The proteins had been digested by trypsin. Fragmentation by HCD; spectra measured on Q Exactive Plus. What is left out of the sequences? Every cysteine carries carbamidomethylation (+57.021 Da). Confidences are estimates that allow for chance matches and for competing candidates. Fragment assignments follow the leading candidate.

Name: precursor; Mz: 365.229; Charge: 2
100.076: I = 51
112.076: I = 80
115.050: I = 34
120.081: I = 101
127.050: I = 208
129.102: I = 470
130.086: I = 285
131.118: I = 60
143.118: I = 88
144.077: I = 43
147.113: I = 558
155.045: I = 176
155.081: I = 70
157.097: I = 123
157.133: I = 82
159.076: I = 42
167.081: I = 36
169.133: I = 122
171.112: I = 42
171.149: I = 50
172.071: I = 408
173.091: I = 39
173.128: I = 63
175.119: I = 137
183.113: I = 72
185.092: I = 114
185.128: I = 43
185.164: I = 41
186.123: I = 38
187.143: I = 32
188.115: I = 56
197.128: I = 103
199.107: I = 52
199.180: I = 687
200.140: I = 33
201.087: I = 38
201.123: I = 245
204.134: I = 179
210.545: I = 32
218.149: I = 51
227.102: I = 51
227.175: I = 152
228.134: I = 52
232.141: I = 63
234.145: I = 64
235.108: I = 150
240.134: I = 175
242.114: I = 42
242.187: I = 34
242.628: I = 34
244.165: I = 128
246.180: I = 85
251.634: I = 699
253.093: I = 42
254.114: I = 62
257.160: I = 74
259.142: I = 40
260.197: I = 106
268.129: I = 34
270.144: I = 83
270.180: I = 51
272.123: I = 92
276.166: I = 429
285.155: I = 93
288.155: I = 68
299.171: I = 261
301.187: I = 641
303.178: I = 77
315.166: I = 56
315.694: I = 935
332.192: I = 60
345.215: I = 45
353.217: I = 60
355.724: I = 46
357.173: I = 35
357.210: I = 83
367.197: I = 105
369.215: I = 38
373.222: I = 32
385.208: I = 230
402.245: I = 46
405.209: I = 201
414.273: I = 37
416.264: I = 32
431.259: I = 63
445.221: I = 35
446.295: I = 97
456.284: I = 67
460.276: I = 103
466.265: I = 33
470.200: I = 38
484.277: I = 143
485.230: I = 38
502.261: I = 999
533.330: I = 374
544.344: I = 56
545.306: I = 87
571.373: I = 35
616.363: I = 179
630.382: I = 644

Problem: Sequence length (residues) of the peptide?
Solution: 7 residues long.

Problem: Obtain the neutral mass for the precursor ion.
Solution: 728.443 Da, i.e. (m/z − 1.00728) × 2.

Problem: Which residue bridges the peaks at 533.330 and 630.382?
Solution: gap=97.052; residue=proline (P); residue mass=97.053

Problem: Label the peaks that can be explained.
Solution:
y1 +K 147.113
y2 +V 246.180
y4 +SL 446.295
y5 +S 533.330
y6 +P 630.382
y6 2+ 315.694
b2 +VP 197.128
b5 +SSL 484.277
y1-H2O 129.102
y1-NH3 130.086
b5-H2O 466.265
a2 169.133
a5 456.284
PSS-H2O internal 254.114
SSL-H2O internal 270.144
PSS internal 272.123
SSL internal 288.155
PSSL internal 385.208

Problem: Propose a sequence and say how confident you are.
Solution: {"VPSSLVK": "95%"}

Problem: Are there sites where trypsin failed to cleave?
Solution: The peptide contains none.

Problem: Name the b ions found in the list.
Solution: b2 and b5.

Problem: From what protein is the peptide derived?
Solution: Protein kinase domain-containing protein (AXG93_3943s1050, A0A176WD77), residues 201 to 207.